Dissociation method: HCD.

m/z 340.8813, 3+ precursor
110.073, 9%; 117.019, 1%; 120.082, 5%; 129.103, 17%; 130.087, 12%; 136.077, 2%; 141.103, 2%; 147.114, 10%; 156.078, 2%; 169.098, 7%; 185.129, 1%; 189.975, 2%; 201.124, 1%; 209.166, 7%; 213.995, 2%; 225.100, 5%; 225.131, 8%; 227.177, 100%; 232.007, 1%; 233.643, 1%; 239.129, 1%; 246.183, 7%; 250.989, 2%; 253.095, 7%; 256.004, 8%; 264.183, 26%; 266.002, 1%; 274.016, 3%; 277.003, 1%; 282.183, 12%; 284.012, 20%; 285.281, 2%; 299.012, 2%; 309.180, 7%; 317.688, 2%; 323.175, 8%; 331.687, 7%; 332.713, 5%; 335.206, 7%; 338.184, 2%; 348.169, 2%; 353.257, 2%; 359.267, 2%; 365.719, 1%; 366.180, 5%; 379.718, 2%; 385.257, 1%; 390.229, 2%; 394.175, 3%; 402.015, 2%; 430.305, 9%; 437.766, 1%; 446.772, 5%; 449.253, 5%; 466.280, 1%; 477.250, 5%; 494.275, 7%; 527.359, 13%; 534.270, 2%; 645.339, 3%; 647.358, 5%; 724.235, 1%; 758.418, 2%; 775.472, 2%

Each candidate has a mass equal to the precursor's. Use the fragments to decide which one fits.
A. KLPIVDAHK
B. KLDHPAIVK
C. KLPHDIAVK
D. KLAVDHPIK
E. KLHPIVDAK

Best fit: B

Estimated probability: 0.99
Ion assignments: H immonium = 110.073, y(1)-H2O = 129.103, y(1)-NH3 = 130.087, y(1) = 147.114, b(4)-NH3²⁺ = 239.129, y(2) = 246.183, y(5)²⁺ = 264.183, int. PAI = 282.183, b(6)-NH3²⁺ = 323.175, b(6)²⁺ = 331.687, y(6)²⁺ = 332.713, parent-NH3³⁺ = 335.206, y(3) = 359.267, int. LDH = 366.180, b(7)-NH3²⁺ = 379.718, y(7)²⁺ = 390.229, y(4) = 430.305, b(8)²⁺ = 437.766, y(8)²⁺ = 446.772, a(4) = 466.280, b(4)-NH3 = 477.250, b(4) = 494.275, y(5) = 527.359, b(6)-NH3 = 645.339, b(7)-NH3 = 758.418